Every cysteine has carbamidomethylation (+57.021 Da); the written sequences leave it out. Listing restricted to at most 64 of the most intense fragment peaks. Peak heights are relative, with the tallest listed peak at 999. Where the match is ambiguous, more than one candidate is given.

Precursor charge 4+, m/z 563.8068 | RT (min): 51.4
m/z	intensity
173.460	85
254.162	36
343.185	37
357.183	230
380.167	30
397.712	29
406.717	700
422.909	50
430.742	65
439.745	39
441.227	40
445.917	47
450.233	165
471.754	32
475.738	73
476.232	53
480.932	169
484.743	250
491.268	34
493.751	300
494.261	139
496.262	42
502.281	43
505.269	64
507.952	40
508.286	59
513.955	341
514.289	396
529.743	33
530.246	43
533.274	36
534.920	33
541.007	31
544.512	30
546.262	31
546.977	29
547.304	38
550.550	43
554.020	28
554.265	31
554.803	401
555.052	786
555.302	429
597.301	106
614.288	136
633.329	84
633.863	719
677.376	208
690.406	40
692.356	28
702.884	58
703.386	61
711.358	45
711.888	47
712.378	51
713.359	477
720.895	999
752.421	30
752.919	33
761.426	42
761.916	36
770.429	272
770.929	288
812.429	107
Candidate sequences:
* RPTSN[Deamidated]GVVSSPNSTSRPALPVK - probable
Mods: deamidation on N5
Monoisotopic mass: 2251.1921 Da
Backbone bonds with an ion: 6 of 21
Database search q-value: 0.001
Measured neutral mass: 2251.198 Da
Residues whose order the peaks leave open: R1-P2, T3-G6, P11-K22
Ions assigned: 254.162 = b2, 357.183 = b7++, 397.712 = b8-H2O++, 406.717 = b8++, 422.909 = y12+++, 441.227 = b9-H2O++, 450.233 = b9++, 480.932 = y14+++, 484.743 = b10-H2O++, 493.751 = b10++, 513.955 = y15+++, 514.289 = y15+++ iso1, 533.274 = b11-H2O++, 546.977 = y16+++, 614.288 = b6, 633.863 = y12++, 677.376 = y13++, 711.888 = y14-H2O++, 712.378 = y14-NH3++, 713.359 = b7, 720.895 = y14++, 761.426 = y15-H2O++, 761.916 = y15-NH3++, 770.429 = y15++, 770.929 = y15++ iso1, 812.429 = b8

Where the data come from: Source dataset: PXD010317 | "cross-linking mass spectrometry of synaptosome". The sample is from Mus musculus. Experimental condition: run type: fraction series; strain: C57BL/6; material: cerebellum; extract: synaptosome fraction; treatment: DSSO cross-linking; fraction: SCX fraction 17. Peptides were produced with trypsin as the protease. Fragmentation by CID; spectra measured on LTQ Orbitrap Elite.